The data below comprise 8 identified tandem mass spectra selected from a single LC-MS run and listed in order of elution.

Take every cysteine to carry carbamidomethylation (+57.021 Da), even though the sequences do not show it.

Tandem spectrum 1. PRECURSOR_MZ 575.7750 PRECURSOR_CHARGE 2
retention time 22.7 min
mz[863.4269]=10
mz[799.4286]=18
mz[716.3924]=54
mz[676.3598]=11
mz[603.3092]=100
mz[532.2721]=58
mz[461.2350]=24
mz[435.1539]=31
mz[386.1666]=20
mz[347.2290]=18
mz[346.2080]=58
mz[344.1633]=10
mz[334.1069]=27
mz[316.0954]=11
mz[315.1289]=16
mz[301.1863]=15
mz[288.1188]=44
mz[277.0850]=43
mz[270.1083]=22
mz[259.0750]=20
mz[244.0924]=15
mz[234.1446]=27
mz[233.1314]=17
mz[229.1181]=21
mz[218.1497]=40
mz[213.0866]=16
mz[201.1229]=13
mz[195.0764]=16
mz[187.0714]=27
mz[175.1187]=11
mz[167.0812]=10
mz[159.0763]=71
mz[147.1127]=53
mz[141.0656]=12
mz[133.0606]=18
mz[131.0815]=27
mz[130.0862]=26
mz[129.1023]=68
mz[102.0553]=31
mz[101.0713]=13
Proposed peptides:
1. TGEM[Oxidation]IAADGAAK, 99%
What each peak is:
- Imm-E, 102.0553
- y1-H2O, 129.1023
- y1-NH3, 130.0862
- a2, 131.0815
- b2-H2O, 141.0656
- y1, 147.1127
- b2, 159.0763
- internal-GE, 187.0714
- y2-NH3, 201.1229
- y2, 218.1497
- internal-ADG, 244.0924
- internal-EM[Oxidation]-H2O, 259.0750
- b3-H2O, 270.1083
- internal-EM[Oxidation], 277.0850
- b3, 288.1188
- internal-AADG, 315.1289
- internal-GEM[Oxidation]-H2O, 316.0954
- internal-GEM[Oxidation], 334.1069
- y4, 346.2080
- b4, 435.1539
- y5, 461.2350
- y6, 532.2721
- y7, 603.3092
- y8, 716.3924
- y9-CH4SO, 799.4286
- y9, 863.4269

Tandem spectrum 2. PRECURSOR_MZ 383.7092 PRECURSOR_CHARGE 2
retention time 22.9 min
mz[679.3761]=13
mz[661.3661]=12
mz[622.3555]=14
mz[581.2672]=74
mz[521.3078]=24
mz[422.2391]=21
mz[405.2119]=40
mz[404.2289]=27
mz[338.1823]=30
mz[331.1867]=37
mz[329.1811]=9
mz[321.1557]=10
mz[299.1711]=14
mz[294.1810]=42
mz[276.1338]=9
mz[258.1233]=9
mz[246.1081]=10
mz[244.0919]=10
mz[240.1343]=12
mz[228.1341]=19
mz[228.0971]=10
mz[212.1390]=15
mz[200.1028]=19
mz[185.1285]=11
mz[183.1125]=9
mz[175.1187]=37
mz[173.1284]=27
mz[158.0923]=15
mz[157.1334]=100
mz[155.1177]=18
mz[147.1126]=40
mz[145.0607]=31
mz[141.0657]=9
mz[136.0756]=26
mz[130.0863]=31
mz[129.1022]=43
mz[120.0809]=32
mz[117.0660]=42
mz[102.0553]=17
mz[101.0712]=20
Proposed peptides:
1. SGTVQFK, 99%
What each peak is:
- Imm-Q, 101.0712
- a2, 117.0660
- Imm-F, 120.0809
- y1-H2O, 129.1022
- y1-NH3, 130.0863
- b2, 145.0607
- y1, 147.1126
- b3-H2O, 228.0971
- internal-VQ, 228.1341
- b3, 246.1081
- internal-QF, 276.1338
- y2, 294.1810
- internal-TVQ, 329.1811
- y6-H2O++, 331.1867
- y3-H2O, 404.2289
- y3-NH3, 405.2119
- y3, 422.2391
- y4, 521.3078
- y5, 622.3555
- y6-H2O, 661.3661
- y6, 679.3761

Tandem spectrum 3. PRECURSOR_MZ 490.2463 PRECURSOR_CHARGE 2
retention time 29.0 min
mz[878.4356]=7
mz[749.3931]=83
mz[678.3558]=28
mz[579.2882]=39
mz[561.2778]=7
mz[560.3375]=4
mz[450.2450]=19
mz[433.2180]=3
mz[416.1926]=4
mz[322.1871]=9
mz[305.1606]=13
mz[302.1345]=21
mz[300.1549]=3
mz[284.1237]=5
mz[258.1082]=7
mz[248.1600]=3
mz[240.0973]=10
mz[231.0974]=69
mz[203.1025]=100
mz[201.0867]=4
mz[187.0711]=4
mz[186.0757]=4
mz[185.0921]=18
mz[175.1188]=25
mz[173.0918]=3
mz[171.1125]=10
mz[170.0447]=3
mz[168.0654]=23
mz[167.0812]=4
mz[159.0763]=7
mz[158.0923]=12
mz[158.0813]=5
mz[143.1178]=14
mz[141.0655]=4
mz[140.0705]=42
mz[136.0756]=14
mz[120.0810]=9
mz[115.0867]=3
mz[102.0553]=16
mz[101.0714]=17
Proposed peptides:
1. TEAVEQFR, 99%
What each peak is:
- Imm-Q, 101.0714
- Imm-E, 102.0553
- Imm-F, 120.0810
- internal-AV-CO, 143.1178
- y1-NH3, 158.0923
- internal-AV, 171.1125
- internal-EA-CO, 173.0918
- y1, 175.1188
- internal-EA, 201.0867
- a2, 203.1025
- b2, 231.0974
- internal-EQ-H2O, 240.0973
- internal-EQ, 258.1082
- b3-H2O, 284.1237
- internal-EAV, 300.1549
- b3, 302.1345
- y2-NH3, 305.1606
- y2, 322.1871
- y3-NH3, 433.2180
- y3, 450.2450
- y4-H2O, 561.2778
- y4, 579.2882
- y5, 678.3558
- y6, 749.3931
- y7, 878.4356

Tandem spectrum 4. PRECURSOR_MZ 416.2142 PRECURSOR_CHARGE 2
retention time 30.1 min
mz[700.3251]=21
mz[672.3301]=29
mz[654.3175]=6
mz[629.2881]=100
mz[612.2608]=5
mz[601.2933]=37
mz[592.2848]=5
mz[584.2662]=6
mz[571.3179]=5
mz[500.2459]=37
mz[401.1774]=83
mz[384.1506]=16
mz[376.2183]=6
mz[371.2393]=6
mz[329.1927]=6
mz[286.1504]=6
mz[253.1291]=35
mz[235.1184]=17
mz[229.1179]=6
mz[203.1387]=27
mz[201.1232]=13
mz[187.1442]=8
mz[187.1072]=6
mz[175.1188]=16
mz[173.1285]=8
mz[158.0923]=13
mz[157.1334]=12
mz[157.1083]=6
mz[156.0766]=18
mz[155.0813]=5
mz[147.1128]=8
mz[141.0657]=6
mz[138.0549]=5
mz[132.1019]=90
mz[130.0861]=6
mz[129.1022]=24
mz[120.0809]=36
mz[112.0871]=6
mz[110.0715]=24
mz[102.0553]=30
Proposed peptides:
1. REDVEAL, 98%
What each peak is:
- Imm-E, 102.0553
- Imm-R-NH3, 112.0871
- y1, 132.1019
- internal-VE-CO, 201.1232
- y2, 203.1387
- internal-VE, 229.1179
- b2, 286.1504
- b3-NH3, 384.1506
- b3, 401.1774
- b4, 500.2459
- a5, 601.2933
- b5-NH3, 612.2608
- b5, 629.2881
- a6, 672.3301
- b6, 700.3251

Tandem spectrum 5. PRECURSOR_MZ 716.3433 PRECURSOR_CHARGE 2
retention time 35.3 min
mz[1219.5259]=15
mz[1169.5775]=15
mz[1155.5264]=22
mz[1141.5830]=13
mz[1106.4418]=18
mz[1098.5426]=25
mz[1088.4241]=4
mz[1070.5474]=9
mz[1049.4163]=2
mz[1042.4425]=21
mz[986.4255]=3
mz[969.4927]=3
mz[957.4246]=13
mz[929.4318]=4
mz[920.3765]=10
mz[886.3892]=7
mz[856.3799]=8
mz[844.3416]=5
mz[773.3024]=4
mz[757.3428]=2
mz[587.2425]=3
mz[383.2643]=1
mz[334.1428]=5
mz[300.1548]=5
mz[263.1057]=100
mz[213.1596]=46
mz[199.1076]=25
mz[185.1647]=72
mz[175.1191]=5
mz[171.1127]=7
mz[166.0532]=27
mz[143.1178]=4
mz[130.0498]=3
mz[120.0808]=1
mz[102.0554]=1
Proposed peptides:
1. IVIGEGERDEAPM[Oxidation], 99%
What each peak is:
- Imm-E, 102.0554
- internal-IG-CO, 143.1178
- y1, 166.0532
- internal-IG, 171.1127
- a2, 185.1647
- y2-CH4SO, 199.1076
- b2, 213.1596
- y2, 263.1057
- internal-IGE, 300.1548
- y3, 334.1428
- b4, 383.2643
- y8-CH4SO, 856.3799
- y8, 920.3765
- b9, 969.4927
- y10-CH4SO, 1042.4425
- y9, 1049.4163
- a10, 1070.5474
- y10-H2O, 1088.4241
- b10, 1098.5426
- y10, 1106.4418
- a11, 1141.5830
- y11-CH4SO, 1155.5264
- b11, 1169.5775
- y11, 1219.5259

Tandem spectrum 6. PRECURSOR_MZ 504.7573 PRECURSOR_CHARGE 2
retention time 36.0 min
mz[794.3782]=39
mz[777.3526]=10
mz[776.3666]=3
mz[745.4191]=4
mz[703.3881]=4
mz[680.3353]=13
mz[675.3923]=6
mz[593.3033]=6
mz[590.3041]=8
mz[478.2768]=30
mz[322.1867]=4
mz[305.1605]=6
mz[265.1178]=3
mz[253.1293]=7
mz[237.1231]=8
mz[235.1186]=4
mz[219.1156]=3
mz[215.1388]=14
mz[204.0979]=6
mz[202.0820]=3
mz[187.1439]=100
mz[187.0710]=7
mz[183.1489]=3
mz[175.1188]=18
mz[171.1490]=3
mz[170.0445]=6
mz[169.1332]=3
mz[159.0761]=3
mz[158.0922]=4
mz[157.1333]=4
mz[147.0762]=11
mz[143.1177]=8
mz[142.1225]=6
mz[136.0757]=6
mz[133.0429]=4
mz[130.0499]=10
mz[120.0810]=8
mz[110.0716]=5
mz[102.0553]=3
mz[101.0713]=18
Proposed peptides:
1. TLNSDGVFR, 99%
What each peak is:
- Imm-F, 120.0810
- y1-NH3, 158.0922
- y1, 175.1188
- a2, 187.1439
- internal-NS, 202.0820
- b2, 215.1388
- y2-NH3, 305.1605
- y2, 322.1867
- y4, 478.2768
- y5, 593.3033
- y6, 680.3353
- y7-H2O, 776.3666
- y7-NH3, 777.3526
- y7, 794.3782

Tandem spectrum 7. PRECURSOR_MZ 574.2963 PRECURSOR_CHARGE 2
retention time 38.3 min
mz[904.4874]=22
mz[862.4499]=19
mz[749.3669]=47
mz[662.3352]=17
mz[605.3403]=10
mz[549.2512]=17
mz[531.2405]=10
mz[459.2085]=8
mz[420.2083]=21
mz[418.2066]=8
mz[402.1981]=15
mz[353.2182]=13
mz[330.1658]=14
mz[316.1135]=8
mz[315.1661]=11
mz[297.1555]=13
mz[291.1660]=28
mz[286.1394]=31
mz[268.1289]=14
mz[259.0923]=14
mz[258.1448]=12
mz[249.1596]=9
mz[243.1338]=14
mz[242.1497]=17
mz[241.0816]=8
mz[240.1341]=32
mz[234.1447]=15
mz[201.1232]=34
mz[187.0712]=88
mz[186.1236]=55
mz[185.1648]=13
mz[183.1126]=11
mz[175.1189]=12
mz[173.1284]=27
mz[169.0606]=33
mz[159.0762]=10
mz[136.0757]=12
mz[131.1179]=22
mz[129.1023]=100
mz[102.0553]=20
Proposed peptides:
1. EGVISLEEGKS, 99%
What each peak is:
- a1, 102.0553
- a2, 159.0762
- b2-H2O, 169.0606
- internal-IS-CO, 173.1284
- internal-IS-H2O, 183.1126
- internal-GK, 186.1236
- b2, 187.0712
- internal-IS, 201.1232
- y2, 234.1447
- internal-EE-H2O, 241.0816
- internal-LE, 243.1338
- a3, 258.1448
- internal-EE, 259.0923
- b3-H2O, 268.1289
- b3, 286.1394
- y3, 291.1660
- internal-EGK-H2O, 297.1555
- internal-EGK, 315.1661
- internal-EEG, 316.1135
- internal-SLE, 330.1658
- y4-H2O, 402.1981
- y4, 420.2083
- internal-SLEE, 459.2085
- y5-H2O, 531.2405
- y5, 549.2512
- y6, 662.3352
- y7, 749.3669
- y8, 862.4499

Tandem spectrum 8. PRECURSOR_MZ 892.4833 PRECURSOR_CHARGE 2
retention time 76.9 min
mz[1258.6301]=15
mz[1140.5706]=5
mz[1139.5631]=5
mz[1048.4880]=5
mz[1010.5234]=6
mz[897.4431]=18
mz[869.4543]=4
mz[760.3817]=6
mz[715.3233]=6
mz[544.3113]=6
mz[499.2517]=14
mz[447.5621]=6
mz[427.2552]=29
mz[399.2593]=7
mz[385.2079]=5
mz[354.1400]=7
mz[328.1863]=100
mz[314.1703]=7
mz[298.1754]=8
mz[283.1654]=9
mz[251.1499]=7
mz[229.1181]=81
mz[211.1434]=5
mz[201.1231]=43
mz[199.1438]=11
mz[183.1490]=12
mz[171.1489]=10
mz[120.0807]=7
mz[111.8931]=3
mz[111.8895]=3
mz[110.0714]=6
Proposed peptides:
1. DLVVVPISFVSEHIET, 85%
What each peak is:
- Imm-H, 110.0714
- Imm-F, 120.0807
- internal-VV-CO, 171.1489
- internal-PI-CO, 183.1490
- internal-VV, 199.1438
- a2, 201.1231
- internal-PI, 211.1434
- b2, 229.1181
- internal-HI, 251.1499
- internal-PIS, 298.1754
- b3, 328.1863
- internal-SEH, 354.1400
- a4, 399.2593
- b4, 427.2552
- y4, 499.2517
- internal-PISFV, 544.3113
- y6, 715.3233
- y9, 1048.4880
- y11, 1258.6301

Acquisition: The sample was obtained from Synechococcus elongatus PCC 7942 = FACHB-805. Isolated thylakoid membranes digested in-solution with trypsin (Rapigest, ammonium bicarbonate), C18 StageTip desalting; nanoLC-MS/MS on a Q Exactive in data-dependent top-10 mode; label-free quantification in Progenesis QI. Experimental condition: strain: PCC 7942; material: isolated thylakoid membranes; genotype: wild type; medium: BG11; treatment: growth light (40 µmol photons m-2 s-1); time: 14 days. Digestion protease: trypsin. Mass spectrometer used: Q Exactive.